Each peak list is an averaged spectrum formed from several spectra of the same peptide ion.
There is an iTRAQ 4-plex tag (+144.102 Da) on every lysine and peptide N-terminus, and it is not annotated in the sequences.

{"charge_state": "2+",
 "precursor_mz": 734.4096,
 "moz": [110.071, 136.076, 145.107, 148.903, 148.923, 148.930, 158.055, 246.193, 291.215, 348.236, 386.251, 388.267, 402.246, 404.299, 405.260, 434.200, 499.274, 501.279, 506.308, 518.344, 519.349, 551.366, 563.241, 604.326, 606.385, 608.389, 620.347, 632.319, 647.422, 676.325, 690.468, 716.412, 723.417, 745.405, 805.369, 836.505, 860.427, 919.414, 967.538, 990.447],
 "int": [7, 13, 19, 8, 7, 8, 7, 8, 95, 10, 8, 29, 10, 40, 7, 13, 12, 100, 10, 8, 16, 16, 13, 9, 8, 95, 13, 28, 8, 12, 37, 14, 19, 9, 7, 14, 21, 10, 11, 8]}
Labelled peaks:
145.107 tag ion
291.215 y1
386.251 b2
404.299 y2
501.279 b3
551.366 y3
604.326 a4
608.389 y4
632.319 b4
723.417 y5
745.405 b5
836.505 y6
860.427 b6
967.538 y7
Proposed sequence: LQDMLDGFIK (high, 99%)
Theoretical neutral mass: 1466.8047 Da
Intensity explained: 62%
Bond coverage: 8 of 9
Residues whose order the peaks leave open: L1-Q2

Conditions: Source species: Plasmodium falciparum. Fragmentation | HCD.